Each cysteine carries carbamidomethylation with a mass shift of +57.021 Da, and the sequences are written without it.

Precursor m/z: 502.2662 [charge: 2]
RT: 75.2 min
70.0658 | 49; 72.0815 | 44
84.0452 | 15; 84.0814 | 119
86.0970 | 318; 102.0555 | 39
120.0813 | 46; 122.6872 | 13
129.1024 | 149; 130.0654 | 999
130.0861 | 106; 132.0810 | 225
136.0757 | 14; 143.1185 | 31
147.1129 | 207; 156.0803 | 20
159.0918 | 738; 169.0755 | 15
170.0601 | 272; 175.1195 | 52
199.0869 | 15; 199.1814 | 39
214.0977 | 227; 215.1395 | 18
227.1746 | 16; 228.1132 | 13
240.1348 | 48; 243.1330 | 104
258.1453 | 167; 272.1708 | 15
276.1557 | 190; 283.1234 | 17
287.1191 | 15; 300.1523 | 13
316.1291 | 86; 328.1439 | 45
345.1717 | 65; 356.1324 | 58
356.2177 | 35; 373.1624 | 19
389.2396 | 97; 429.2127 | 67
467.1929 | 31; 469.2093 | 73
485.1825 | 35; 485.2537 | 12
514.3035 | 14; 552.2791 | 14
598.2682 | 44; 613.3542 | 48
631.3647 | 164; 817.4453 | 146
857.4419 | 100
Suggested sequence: WWELIEK (0.50); alternatively WWEIIEK (0.50)
Leucine and isoleucine cannot be told apart here.
Peak assignments for the first candidate:
- 147.1129: y1
- 276.1557: y2
- 389.2396: y3
- 631.3647: y5
- 817.4453: y6
- 373.1624: b2
- 129.1024: y1-18
- 130.0861: y1-17
- 258.1453: y2-18
- 613.3542: y5-18
- 345.1717: a2
- 199.1814: int. LI-28
- 215.1395: int. EL-28
- 227.1746: int. LI
- 243.1330: int. EL
- 316.1291: int. WE
- 356.2177: int. ELI
- 429.2127: int. WEL
- 84.0452: immonium E-18
- 84.0814: immonium K-17
- 86.0970: immonium L/I
- 102.0555: immonium E
- 159.0918: immonium W

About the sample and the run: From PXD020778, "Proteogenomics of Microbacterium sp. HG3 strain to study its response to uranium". Source organism: Microbacterium sp. The sample: strain: HG3. Digestion of the proteins employed trypsin. Data were collected on Q Exactive HF.